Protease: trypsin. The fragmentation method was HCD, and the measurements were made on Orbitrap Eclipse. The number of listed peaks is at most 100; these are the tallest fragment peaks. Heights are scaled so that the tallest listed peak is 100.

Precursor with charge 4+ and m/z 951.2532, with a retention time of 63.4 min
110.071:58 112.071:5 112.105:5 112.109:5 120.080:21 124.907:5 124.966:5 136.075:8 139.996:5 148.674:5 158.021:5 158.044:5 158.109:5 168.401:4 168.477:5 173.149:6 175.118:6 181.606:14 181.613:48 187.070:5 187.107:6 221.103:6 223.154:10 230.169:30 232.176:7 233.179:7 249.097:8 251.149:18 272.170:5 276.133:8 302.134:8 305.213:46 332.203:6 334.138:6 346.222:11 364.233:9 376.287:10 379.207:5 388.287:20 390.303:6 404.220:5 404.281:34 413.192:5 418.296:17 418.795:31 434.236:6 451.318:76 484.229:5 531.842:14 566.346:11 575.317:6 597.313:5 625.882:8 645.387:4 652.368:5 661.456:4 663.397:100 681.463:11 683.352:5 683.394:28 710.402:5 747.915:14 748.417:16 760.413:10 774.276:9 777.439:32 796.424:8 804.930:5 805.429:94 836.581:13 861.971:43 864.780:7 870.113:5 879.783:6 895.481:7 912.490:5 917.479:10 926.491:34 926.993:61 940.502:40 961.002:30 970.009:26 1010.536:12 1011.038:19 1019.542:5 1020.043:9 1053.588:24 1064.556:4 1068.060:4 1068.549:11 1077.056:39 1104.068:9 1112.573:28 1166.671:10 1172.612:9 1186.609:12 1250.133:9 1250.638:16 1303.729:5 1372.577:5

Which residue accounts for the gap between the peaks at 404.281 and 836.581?
The gap amounts to 432.300; the matching residue is lysine (K) with a TMTpro tag at residue mass 432.302.

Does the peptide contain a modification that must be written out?
Yes, namely a TMTpro tag on the N-terminus, a TMTpro tag on K2 and a TMTpro tag on K25.

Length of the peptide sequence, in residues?
Residue count: 25.

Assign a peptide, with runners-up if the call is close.
[TMTpro]-VK[TMTpro]PESTDEDLESVDAFQHLIYNPDK[TMTpro], probability 0.99

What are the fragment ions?
immonium H at 110.071; immonium F at 120.080; immonium Y at 136.075; internal DA at 187.070; internal SV at 187.107; internal HL-CO at 223.154; internal HL at 251.149; internal FQ at 276.133; internal SVD at 302.134; tag ion at 305.213; y3²⁺ at 332.203; internal DAF at 334.138; internal HLI at 364.233; a1 at 376.287; internal QHL at 379.207; b1 at 404.281; internal FQH at 413.192; b2²⁺ at 418.795; y1 at 451.318; internal AFQH at 484.229; b4²⁺ at 531.842; y2 at 566.346; b6²⁺ at 625.882; y3-H2O at 645.387; y8²⁺ at 652.368; y3 at 663.397; b7²⁺ at 683.394; b8²⁺ at 747.915; b8²⁺ M+1 at 748.417; y4-NH3 at 760.413; y4 at 777.439; b9-H2O²⁺ at 796.424; b9²⁺ at 805.429; b2 at 836.581; b10²⁺ at 861.971; b11-H2O²⁺ at 917.479; b11²⁺ at 926.491; b11²⁺ M+1 at 926.993; y5 at 940.502; b12-H2O²⁺ at 961.002; b12²⁺ at 970.009; b13-H2O²⁺ at 1010.536; b13-NH3²⁺ at 1011.038; b13²⁺ at 1019.542; b13²⁺ M+1 at 1020.043; y6 at 1053.588; b14-NH3²⁺ at 1068.549; b14²⁺ at 1077.056; b15-NH3²⁺ at 1104.068; b15²⁺ at 1112.573; y7 at 1166.671; b17²⁺ at 1250.133; b17²⁺ M+1 at 1250.638; y8 at 1303.729

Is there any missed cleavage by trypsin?
No missed sites.

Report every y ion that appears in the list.
y1, y2, y3, y4, y5, y6, y7 and y8.